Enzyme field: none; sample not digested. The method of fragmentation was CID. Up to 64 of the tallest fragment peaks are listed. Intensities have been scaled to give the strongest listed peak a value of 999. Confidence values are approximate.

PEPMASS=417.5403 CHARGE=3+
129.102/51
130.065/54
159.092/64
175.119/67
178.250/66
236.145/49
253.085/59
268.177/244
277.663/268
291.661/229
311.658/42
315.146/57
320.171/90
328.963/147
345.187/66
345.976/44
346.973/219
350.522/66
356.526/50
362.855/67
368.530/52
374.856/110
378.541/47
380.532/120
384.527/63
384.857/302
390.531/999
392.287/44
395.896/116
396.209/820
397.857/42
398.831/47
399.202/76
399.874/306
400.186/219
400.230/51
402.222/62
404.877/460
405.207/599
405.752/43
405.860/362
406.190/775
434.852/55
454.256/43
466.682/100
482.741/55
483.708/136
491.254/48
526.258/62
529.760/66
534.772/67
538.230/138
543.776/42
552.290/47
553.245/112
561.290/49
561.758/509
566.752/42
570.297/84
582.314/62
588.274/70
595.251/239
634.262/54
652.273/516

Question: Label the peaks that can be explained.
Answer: 253.09 -> y2+ | 538.23 -> y4+ | 595.25 -> y5+ | 652.27 -> y6+ | 483.71 -> y8++ | 561.76 -> y9++ | 236.15 -> b3++ | 345.19 -> y3-CH4SO+ | 588.27 -> y6-CH4SO+ | 634.26 -> y6-H2O+ | 529.76 -> y9-CH4SO++ | 553.25 -> y9-NH3++ | 268.18 -> b2-NH3+ | 454.26 -> b3-NH3+ | 582.31 -> b4-NH3+ | 291.66 -> b4-NH3++ | 320.17 -> b5-NH3++ | 491.25 -> b8-NH3++ | 534.77 -> b9-NH3++ | 396.21 -> parent-CH4SO+++ | 159.09 -> immonium W

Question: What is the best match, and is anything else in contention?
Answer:
1. KRWQGGERSM(+15.99) [99%]

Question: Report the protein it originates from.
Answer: Scaffold attachment factor B1 (SAFB, Q15424), residues 847 to 856.

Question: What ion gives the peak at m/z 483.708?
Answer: The ion y8++ accounts for m/z 483.708: the last 8 residues (WQGGERSM), charge 2+.